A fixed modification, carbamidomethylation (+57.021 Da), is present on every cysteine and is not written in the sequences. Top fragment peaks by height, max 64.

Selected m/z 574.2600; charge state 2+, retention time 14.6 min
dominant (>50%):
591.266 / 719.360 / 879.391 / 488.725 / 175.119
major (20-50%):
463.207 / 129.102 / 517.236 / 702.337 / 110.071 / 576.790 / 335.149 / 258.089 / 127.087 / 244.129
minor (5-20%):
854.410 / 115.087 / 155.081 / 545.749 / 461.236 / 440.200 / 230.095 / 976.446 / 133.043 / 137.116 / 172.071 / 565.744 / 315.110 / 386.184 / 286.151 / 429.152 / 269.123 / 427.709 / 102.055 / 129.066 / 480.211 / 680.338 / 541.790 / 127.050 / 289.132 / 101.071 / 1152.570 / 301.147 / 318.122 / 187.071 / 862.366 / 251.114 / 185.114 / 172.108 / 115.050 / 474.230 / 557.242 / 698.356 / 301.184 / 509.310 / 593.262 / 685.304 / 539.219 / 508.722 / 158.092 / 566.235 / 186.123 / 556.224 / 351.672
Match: GGGPCKQQCR
Certainty: secure
Chemical formula: C43H74N18O15S2
Theoretical neutral mass: 1146.5022 Da
Precursor error: +2.8 ppm
Taxon: Homo sapiens
Precursor neutral mass: 1146.505 Da
Residues whose order the peaks leave open: none
Peak assignments: immonium Q at 101.071 | b2 at 115.050 | int(GP-CO) at 127.087 | immonium C(cam) at 133.043 | int(GP) at 155.081 | y1-NH3 at 158.092 | b3 at 172.071 | y1 at 175.119 | int(PC-CO) at 230.095 | b4-H2O at 251.114 | int(PC) at 258.089 | b4 at 269.123 | int(CK) at 289.132 | int(GPC) at 315.110 | y2-NH3 at 318.122 | y2 at 335.149 | y5-NH3++ at 351.672 | int(PCK) at 386.184 | b5 at 429.152 | y6++ at 440.200 | y3 at 463.207 | y7-NH3++ at 480.211 | y7++ at 488.725 | y8-NH3++ at 508.722 | y8++ at 517.236 | y9++ at 545.749 | b6 at 557.242 | precursor-NH3++ at 565.744 | y4 at 591.266 | b7 at 685.304 | y5-NH3 at 702.337 | y5 at 719.360 | y6-NH3 at 862.366 | y6 at 879.391 | y7 at 976.446

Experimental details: Source organism: Homo sapiens. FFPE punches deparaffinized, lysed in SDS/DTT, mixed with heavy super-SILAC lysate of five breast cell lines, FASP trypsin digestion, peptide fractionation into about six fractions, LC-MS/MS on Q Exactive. The sample: material: breast tumour tissue (FFPE) spiked with super-SILAC mix. Proteolysis: trypsin. Fragmentation used: HCD.